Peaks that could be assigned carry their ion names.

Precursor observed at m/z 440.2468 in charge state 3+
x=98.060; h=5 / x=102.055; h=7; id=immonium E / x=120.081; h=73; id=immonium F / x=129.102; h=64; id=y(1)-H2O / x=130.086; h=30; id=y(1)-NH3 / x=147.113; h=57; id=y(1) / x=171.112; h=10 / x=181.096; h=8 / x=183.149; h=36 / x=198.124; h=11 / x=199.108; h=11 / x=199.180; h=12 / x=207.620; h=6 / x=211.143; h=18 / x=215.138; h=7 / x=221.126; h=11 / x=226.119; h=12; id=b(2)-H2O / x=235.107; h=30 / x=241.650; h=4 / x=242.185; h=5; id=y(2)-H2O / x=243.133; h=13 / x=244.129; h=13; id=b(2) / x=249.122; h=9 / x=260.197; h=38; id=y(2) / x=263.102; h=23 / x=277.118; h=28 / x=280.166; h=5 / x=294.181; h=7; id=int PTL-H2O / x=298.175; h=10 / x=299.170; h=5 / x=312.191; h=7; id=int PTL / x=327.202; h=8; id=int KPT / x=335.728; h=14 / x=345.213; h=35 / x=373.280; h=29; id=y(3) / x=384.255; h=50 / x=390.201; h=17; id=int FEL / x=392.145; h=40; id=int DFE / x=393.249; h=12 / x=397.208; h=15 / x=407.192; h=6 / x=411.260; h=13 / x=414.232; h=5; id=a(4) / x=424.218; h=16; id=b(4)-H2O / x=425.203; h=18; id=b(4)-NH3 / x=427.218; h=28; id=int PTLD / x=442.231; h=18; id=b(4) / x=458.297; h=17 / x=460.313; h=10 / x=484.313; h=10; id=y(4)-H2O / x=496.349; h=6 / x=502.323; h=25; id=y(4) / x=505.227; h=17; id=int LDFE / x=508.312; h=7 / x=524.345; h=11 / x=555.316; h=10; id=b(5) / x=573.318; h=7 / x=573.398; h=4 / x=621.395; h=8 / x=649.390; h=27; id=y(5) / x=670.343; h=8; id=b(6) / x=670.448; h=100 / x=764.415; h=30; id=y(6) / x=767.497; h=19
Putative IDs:
* N[Deamidated]KPTLDFELIK - 0.98
Modifications: deamidation on N1 | Elemental formula: C61H99N13O19 | Error: +0.4 ppm | Backbone bonds with an ion: 8 of 10 | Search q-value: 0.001 | Neutral mass: 1317.719 Da | Order not fixed by the main ion series: N1-K2, P3-T4

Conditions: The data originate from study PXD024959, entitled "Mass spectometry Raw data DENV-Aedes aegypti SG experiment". Organisms in this study: Aedes aegypti and Dengue virus. The digestion used trypsin.